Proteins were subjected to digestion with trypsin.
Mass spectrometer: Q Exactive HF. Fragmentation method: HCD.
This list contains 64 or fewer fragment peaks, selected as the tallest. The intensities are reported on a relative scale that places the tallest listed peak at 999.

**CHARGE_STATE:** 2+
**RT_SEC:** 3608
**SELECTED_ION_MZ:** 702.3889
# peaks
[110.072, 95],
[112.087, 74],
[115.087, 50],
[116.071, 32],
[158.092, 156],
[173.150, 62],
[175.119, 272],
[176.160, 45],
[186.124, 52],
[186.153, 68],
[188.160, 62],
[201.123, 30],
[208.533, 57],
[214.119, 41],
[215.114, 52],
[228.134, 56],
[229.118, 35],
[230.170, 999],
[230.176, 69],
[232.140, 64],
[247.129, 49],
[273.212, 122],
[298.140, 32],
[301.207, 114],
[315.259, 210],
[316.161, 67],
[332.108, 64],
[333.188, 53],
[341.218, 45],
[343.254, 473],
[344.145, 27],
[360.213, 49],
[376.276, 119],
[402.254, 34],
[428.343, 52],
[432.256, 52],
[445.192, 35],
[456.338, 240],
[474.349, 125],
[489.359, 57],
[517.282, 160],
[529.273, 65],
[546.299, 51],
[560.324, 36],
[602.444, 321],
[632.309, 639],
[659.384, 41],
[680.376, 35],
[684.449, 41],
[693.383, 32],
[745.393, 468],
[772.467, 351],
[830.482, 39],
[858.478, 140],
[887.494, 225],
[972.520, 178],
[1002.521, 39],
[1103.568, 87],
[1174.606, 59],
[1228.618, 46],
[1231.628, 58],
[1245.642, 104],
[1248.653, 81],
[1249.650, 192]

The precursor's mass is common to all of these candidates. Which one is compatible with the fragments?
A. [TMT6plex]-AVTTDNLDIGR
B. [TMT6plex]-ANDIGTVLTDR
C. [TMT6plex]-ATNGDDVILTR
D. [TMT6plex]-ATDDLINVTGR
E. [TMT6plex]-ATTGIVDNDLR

The answer is D, [TMT6plex]-ATDDLINVTGR. Matched b and y ions stand at 4 for A, 3 for B, 5 for C, 17 for D and 10 for E.

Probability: 99%
Explained peaks: 112.087 is imm(R-NH3); 158.092 is y1-NH3; 175.119 is y1; 186.124 is internal-NV-CO; 201.123 is internal-VT; 214.119 is internal-NV; 215.114 is y2-NH3; 228.134 is internal-IN; 229.118 is internal-DL; 230.170 is tag ion; 232.140 is y2; 273.212 is a1; 301.207 is b1; 316.161 is y3-NH3; 332.108 is internal-TDD; 333.188 is y3; 341.218 is internal-LIN; 344.145 is internal-DDL; 402.254 is b2; 432.256 is y4; 445.192 is internal-TDDL; 517.282 is b3; 529.273 is y5-NH3; 546.299 is y5; 632.309 is b4; 659.384 is y6; 693.383 is precursor-H2O^2; 745.393 is b5; 772.467 is y7; 830.482 is a6; 858.478 is b6; 887.494 is y8; 972.520 is b7; 1002.521 is y9; 1103.568 is y10